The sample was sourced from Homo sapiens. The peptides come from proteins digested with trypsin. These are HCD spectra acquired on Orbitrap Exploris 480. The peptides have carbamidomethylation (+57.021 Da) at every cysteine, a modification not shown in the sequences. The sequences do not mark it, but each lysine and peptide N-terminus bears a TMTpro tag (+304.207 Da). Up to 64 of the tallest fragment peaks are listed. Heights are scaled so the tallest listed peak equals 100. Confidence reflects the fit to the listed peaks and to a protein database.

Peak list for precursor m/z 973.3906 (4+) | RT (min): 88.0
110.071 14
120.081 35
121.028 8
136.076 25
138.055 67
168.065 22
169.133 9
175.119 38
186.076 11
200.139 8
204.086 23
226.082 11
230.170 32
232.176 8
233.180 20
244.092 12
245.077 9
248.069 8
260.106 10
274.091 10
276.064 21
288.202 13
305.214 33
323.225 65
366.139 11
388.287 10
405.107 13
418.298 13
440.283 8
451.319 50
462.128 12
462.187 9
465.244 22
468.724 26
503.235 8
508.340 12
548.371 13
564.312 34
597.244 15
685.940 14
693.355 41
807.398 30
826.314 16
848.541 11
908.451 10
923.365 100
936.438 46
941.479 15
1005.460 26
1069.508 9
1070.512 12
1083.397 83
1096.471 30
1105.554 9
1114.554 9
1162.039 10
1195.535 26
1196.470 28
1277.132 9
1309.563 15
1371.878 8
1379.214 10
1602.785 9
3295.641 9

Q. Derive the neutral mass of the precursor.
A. Mass (neutral) 3889.533 Da, computed as (m/z − 1.00728) × 4.

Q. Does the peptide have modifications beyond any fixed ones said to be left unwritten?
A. No reportable modification.

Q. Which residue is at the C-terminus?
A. R, that is, arginine.

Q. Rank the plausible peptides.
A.
* CVENECVCDEGFTGEDCSELICPNDCFDR [99%]

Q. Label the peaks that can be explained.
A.
| m/z | ion |
|---|---|
| 120.08 | imm F |
| 175.12 | y1 |
| 226.08 | internal EN-H2O |
| 244.09 | internal EN |
| 245.08 | internal DE |
| 248.07 | internal CS |
| 260.11 | internal CV |
| 276.06 | internal CD |
| 305.21 | tag ion |
| 405.11 | internal CDE |
| 462.13 | internal CDEG |
| 462.19 | y7(2+) |
| 465.24 | b1 |
| 564.31 | b2 |
| 597.24 | y4 |
| 693.36 | b3 |
| 807.40 | b4 |
| 826.31 | y6 |
| 908.45 | a5 |
| 923.37 | y7 |
| 936.44 | b5 |
| 1083.40 | y8 |
| 1096.47 | b6 |
| 1195.54 | b7 |
| 1196.47 | y9 |
| 1309.56 | y10 |

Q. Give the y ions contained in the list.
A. y1, y4, y6, y7, y8, y9 and y10.

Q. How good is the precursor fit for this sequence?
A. The calculated value is m/z 973.3889, and the resulting error is +1.7 ppm.

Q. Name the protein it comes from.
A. Tenascin (TNC, P24821), residues 294 to 322.

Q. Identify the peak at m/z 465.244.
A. Ion b1 is the peak at m/z 465.244: the first residue (C), charge 1+.